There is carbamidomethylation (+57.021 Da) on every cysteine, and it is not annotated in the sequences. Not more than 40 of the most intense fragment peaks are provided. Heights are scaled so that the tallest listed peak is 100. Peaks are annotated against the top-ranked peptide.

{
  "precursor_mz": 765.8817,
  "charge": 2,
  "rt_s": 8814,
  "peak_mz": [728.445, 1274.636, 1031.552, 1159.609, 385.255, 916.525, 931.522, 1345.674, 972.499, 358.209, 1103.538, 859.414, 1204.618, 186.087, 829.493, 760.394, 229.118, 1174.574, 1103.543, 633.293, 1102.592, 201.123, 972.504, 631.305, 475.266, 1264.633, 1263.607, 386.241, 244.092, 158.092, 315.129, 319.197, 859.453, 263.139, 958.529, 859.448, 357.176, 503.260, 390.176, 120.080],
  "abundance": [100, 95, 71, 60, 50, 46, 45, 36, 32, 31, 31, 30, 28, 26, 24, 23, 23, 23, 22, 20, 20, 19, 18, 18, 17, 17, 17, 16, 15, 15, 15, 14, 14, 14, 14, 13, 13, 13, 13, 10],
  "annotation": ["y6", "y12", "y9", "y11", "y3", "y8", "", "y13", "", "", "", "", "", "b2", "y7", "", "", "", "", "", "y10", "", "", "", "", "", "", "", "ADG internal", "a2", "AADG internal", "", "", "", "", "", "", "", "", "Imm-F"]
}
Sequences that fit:
- NAADGADSTPFVPLR	99%
Elemental formula: C66H103N19O23
Calculated monoisotopic mass: 1529.7474 Da
Mass error: +0.9 ppm

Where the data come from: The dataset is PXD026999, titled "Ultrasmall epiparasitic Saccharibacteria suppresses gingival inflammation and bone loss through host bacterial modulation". Origin (species): Schaalia odontolytica. Sample conditions: material: cell wall; medium: brain heart infusion (BHI) broth; time: 24 h growth; extract: mutanolysin-released cell wall proteins. Digestion protease: trypsin. MS instrument: Orbitrap Fusion.